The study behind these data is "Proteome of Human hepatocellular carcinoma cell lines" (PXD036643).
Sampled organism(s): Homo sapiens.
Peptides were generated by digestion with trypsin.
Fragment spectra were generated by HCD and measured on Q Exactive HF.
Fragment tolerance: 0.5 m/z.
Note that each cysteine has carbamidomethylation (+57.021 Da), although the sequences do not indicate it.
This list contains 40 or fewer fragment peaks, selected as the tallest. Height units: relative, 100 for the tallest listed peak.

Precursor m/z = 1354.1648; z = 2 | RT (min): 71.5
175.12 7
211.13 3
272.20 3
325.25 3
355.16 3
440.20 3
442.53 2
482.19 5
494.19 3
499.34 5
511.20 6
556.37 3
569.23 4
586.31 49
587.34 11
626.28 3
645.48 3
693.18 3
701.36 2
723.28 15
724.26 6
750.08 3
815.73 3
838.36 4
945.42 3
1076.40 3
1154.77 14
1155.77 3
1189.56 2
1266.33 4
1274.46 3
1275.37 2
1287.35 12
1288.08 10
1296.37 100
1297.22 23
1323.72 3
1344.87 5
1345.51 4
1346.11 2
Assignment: DPGEARPDITHQSLLMLMDSPLNR at M+1, high, 90%
Mods: none
Protein: Ribosomal RNA small subunit methyltransferase NEP1 (EMG1, Q92979)
Location: 79-102
Protein's organism: Homo sapiens
Measured neutral mass: 2706.315 Da (M+1 peak)
Fragment matches: 1296.37 [y23^2+] | 586.31 [y5] | 723.28 [b7] | 1154.77 [y20^2+] | 1287.35 [y23-H2O^2+] | 587.34 [y5 13C] | 175.12 [y1] | 724.26 [b7 13C] | 499.34 [y4] | 1344.87 [prec-H2O^2+] | 482.19 [y4-NH3] | 569.23 [y5-NH3] | 838.36 [b8] | 1076.40 [y9] | 272.20 [y2-NH3] | 945.42 [y8] | 626.28 [b6] | 701.36 [y6]